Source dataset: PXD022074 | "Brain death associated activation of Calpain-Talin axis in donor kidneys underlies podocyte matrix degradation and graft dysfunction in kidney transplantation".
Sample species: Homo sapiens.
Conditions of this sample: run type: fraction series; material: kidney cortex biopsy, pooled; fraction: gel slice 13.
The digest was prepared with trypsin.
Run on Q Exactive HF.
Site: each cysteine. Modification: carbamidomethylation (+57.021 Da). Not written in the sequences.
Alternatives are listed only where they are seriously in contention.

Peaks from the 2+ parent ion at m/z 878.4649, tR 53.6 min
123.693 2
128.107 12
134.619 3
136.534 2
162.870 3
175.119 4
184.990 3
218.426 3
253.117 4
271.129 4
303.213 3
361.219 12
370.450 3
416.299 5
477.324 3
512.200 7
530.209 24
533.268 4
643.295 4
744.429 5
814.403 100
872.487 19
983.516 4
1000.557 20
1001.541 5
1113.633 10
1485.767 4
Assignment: [+42.0106]-LDSGDLLQQAQEIRK
Confidence in the match: 85%
Alternatives: other (15%)
Elemental formula: C74H126N22O27; Calculated mass: 1754.9163 Da; Bonds covered: 8 of 14; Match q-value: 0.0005; Source protein: Nicotinate phosphoribosyltransferase (NAPRT, Q6XQN6); Protein positions: 319-333; Neutral mass: 1754.915 Da; Order taken from the database: L1-D2, S3-D5, A10-E12, R14-K15
Interpreted peaks: y2 at 303.213, y3 at 416.299, y6 at 744.429, y7 at 872.487, y8 at 1000.557, y9 at 1113.633, b2 at 271.129, b5 at 530.209, b6 at 643.295, y8-NH3 at 983.516, b2-H2O at 253.117, b5-H2O at 512.200, a1 at 128.107